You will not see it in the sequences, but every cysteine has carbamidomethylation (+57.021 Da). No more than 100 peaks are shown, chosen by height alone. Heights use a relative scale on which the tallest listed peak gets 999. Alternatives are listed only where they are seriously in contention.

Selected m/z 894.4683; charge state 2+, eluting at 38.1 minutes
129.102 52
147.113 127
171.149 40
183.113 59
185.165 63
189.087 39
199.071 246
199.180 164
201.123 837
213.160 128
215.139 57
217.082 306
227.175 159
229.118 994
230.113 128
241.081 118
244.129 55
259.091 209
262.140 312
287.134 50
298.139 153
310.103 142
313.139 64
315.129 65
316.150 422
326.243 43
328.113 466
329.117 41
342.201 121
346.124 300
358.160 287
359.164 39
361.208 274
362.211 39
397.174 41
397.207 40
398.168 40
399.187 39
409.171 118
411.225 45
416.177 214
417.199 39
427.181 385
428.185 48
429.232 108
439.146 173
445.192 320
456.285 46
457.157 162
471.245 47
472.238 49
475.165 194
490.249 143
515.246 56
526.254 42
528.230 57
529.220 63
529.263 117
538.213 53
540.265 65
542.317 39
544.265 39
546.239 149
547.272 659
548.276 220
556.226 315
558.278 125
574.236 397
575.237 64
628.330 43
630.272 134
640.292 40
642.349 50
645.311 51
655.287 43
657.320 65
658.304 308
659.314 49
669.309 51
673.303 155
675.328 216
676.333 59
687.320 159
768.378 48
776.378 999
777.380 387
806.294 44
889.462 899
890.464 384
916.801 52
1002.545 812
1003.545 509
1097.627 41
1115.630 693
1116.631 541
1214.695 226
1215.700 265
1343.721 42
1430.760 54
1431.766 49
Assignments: 147.11 = y1, 262.14 = y2, 361.21 = y3, 490.25 = y4, 547.27 = y5, 675.33 = y6, 776.38 = y7, 889.46 = y8, 1002.55 = y9, 1115.63 = y10, 1214.70 = y11, 1430.76 = y13, 229.12 = b2, 358.16 = b3, 445.19 = b4, 574.24 = b5, 673.30 = b6, 129.10 = y1-H2O, 244.13 = y2-H2O, 472.24 = y4-H2O, 529.26 = y5-H2O, 657.32 = y6-H2O, 658.30 = y6-NH3, 1097.63 = y10-H2O, 427.18 = b4-H2O, 556.23 = b5-H2O, 655.29 = b6-H2O, 768.38 = b7-H2O, 201.12 = a2, 417.20 = a4, 546.24 = a5, 645.31 = a6, 185.17 = int. VI-CO, 189.09 = int. ES-CO, 199.07 = int. ES-H2O, 199.18 = int. II-CO, 213.16 = int. VI, 215.14 = int. IT, 217.08 = int. ES, 227.18 = int. II, 230.11 = int. TQ, 241.08 = int. EE-H2O, 259.09 = int. EE, 287.13 = int. TQG, 298.14 = int. SEV-H2O, 315.13 = int. QGE, 316.15 = int. SEV, 326.24 = int. VII, 328.11 = int. EES-H2O, 342.20 = int. EVI, 346.12 = int. EES, 416.18 = int. TQGE, 429.23 = int. SEVI, 475.17 = int. EESE, 329.12 = int. EES-H2O M+1, 359.16 = b3 M+1, 362.21 = y3 M+1, 428.19 = b4-H2O M+1, 548.28 = y5 M+1, 575.24 = b5 M+1, 676.33 = y6 M+1, 777.38 = y7 M+1, 890.46 = y8 M+1, 1003.55 = y9 M+1, 1116.63 = y10 M+1, 1215.70 = y11 M+1, 1431.77 = y13 M+1
Putative peptide: VEESEVIIITQGEVDK (0.99)
Molecular formula: C77H130N18O30 | Calculated mass: 1786.9200 Da | Matched intensity: 88% | Backbone bonds with an ion: 14 of 15 | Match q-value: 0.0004 | Neutral mass: 1786.922 Da | Order taken from the database: V1-E2

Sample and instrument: The enzyme used for digestion was trypsin. Source instrument: Orbitrap Fusion.